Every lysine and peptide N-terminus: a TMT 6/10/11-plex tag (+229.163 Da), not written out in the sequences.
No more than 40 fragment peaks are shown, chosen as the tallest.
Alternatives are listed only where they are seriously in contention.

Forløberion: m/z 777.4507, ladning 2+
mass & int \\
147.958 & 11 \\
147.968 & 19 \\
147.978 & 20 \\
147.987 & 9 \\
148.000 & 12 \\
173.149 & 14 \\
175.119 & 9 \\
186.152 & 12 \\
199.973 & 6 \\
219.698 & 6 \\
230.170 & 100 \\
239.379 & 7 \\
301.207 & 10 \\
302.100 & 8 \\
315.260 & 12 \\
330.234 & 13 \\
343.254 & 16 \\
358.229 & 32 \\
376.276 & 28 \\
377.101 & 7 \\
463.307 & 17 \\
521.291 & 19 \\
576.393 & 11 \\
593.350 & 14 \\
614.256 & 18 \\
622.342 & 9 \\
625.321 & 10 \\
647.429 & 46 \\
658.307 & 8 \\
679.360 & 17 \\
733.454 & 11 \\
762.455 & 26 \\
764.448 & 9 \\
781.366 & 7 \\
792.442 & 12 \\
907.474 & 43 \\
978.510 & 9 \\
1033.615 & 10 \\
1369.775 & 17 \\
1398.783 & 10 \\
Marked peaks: 376.28 [y1], 463.31 [y2], 576.39 [y3], 647.43 [y4], 762.46 [y5], 1033.62 [y8], 358.23 [b1], 521.29 [b2], 622.34 [b3], 679.36 [b4], 792.44 [b5], 907.47 [b6], 978.51 [b7], 330.23 [a1], 764.45 [a5], 230.17 [whole tag]
Proposed peptide: QYTGIN[+0.9840]AISK
Confidence: confident, 99%
Chemical formula: C64[13C]8H118N14[15N]2O21
Theoretical neutral mass: 1552.8867 Da
Error: +0.1 ppm
Share of listed intensity explained: 59%
Backbone bonds with an ion: 9 of 9
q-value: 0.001
Observed mass: 1552.887 Da
Order not fixed by the main ion series: none

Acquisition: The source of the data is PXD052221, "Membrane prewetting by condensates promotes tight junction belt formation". The sample was taken from Canis lupus familiaris. Recorded for this sample: strain: MDCK-II. Proteolysis: trypsin. For these measurements the instrument was Orbitrap Fusion Lumos.